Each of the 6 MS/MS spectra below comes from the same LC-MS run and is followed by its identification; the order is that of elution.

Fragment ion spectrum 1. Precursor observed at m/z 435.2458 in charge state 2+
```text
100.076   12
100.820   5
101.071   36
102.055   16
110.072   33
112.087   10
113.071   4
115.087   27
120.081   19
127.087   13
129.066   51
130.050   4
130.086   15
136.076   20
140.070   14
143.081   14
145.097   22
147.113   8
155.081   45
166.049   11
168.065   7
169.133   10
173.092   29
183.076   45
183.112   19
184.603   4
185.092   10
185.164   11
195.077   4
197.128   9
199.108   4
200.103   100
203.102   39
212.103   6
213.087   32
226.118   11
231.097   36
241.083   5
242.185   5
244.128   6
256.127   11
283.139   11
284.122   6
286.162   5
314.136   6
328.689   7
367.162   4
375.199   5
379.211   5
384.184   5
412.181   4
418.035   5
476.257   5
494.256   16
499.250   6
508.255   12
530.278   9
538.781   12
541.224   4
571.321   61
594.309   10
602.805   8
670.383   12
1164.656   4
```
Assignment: AQVPVAER
Est. probability: 90%
Bond coverage: 3 of 7
Peak assignments:
* 101.071 = immonium Q
* 102.055 = immonium E
* 112.087 = immonium R-17
* 183.076 = b2-17
* 200.103 = b2
* 286.162 = y5^2
* 375.199 = y3
* 571.321 = y5
* 670.383 = y6

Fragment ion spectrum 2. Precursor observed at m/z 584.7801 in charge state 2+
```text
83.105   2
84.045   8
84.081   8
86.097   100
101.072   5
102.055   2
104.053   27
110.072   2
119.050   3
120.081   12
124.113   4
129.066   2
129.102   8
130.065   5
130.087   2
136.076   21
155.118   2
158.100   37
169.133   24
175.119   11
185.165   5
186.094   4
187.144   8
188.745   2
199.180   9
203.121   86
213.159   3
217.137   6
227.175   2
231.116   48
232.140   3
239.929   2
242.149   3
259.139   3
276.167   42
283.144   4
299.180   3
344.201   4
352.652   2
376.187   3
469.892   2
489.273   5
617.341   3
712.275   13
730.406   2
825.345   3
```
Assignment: MVILSCMDTR
Est. probability: 98%
Bond coverage: 5 of 9
Peak assignments:
* 86.097 = immonium L/I
* 104.053 = immonium M
* 175.119 = y1
* 185.165 = int. VI-28
* 199.180 = int. IL-28
* 203.121 = a2
* 213.159 = int. VI
* 227.175 = int. IL
* 231.116 = b2
* 259.139 = y2-17
* 276.167 = y2
* 344.201 = b3
* 712.275 = y6

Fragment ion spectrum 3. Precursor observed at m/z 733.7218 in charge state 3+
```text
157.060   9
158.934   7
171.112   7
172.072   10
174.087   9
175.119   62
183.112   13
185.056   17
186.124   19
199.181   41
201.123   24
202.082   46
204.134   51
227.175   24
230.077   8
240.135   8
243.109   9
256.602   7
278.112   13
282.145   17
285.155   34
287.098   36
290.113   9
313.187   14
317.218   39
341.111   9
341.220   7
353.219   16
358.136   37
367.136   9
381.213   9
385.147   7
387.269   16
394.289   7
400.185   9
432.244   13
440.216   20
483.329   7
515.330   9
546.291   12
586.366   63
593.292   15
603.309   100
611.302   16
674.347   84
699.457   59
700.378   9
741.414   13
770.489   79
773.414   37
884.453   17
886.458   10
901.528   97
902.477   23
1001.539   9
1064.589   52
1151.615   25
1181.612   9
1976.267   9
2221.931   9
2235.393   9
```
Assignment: LLNGLETPTTGTVEVAGNDIGK
Est. probability: 99%
Bond coverage: 10 of 21
Peak assignments:
* 186.124 = y2-18
* 199.181 = a2
* 204.134 = y2
* 227.175 = b2
* 243.109 = int. AGN
* 285.155 = int. LNG
* 287.098 = int. GND
* 317.218 = y3
* 341.220 = b3
* 358.136 = int. AGND
* 381.213 = b4-17
* 400.185 = int. GNDI
* 432.244 = y4
* 546.291 = y5
* 603.309 = y6
* 674.347 = y7
* 741.414 = b7
* 773.414 = y8
* 884.453 = y9-18
* 1181.612 = b12-17
Probably co-isolated: NSNSYMALAQIVR (2+), giving y1 175.119, b2 202.082, y3 387.269, y4 515.330, y5 586.366, y7 770.489, y8 901.528, y9 1064.589

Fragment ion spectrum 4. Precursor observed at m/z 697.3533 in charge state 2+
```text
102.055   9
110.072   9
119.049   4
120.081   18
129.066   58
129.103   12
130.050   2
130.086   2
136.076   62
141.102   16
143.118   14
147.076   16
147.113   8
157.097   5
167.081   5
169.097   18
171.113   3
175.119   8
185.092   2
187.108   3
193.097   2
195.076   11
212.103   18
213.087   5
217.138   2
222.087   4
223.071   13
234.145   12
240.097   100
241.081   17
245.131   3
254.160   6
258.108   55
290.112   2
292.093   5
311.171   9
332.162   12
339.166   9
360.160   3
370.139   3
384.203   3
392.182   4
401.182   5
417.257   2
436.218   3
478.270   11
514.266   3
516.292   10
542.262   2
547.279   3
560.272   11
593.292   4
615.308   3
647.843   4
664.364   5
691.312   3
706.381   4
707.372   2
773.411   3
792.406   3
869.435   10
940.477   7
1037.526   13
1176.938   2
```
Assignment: EQVPAYLDMLSK
Est. probability: 99%
Bond coverage: 9 of 11
Peak assignments:
* 102.055 = a1
* 129.103 = y1-18
* 130.086 = y1-17
* 136.076 = immonium Y
* 141.102 = int. PA-28
* 147.113 = y1
* 169.097 = int. PA
* 217.138 = int. ML-28
* 234.145 = y2
* 240.097 = b2-18
* 241.081 = b2-17
* 245.131 = int. ML
* 258.108 = b2
* 332.162 = int. PAY
* 339.166 = b3-18
* 360.160 = int. LDM
* 392.182 = int. YLD
* 436.218 = b4-18
* 478.270 = y4
* 560.272 = int. PAYLD
* 593.292 = y5
* 691.312 = int. PAYLDM
* 706.381 = y6
* 869.435 = y7
* 940.477 = y8
* 1037.526 = y9

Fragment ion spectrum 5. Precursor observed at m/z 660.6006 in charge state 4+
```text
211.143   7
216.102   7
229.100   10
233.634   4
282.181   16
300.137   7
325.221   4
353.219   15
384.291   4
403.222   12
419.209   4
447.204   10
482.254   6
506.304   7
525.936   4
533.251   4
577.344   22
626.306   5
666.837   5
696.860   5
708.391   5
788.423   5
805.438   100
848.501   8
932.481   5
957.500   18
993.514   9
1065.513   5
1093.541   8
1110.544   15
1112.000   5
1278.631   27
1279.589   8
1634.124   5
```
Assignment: WESWAHTVLPALALASTPMAFIAR
Est. probability: 90%
Bond coverage: 8 of 23
Peak assignments:
* 211.143 = int. LP
* 229.100 = int. PM
* 282.181 = int. LPA
* 300.137 = int. PMA
* 353.219 = int. PALA
* 403.222 = y7^2
* 447.204 = int. PMAF
* 506.304 = y4
* 577.344 = y5
* 708.391 = y6
* 788.423 = b14^2
* 805.438 = y7
* 957.500 = b18-18^2
* 993.514 = y9
* 1110.544 = b9
* 1278.631 = b11

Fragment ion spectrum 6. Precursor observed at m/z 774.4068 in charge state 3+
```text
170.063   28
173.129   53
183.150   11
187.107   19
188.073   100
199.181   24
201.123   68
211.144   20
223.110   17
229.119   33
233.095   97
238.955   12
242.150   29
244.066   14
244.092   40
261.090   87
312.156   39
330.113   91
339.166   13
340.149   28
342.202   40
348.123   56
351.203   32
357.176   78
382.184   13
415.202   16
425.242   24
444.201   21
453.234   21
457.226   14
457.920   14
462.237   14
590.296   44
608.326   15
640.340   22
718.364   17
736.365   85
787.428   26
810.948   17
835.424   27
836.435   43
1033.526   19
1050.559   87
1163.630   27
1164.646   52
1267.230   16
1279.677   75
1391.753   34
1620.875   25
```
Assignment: MESLIQDLLDLSKVEQQGFK
Est. probability: 90%
Bond coverage: 7 of 19
Peak assignments:
* 233.095 = a2
* 261.090 = b2
* 330.113 = b3-18
* 342.202 = int. DLL
* 348.123 = b3
* 351.203 = y3
* 357.176 = int. IQD
* 457.226 = int. DLLD
* 462.237 = y4-17
* 590.296 = y5-17
* 736.365 = y6
* 835.424 = y7
* 1033.526 = y9-17
* 1050.559 = y9
* 1391.753 = y12

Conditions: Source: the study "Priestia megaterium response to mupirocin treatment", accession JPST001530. The sample was prepared from Priestia megaterium NBRC 15308 = ATCC 14581. Experimental condition: strain: NBRC 15308 (ATCC 14581). Proteins were subjected to digestion with trypsin. Data were collected on Q Exactive.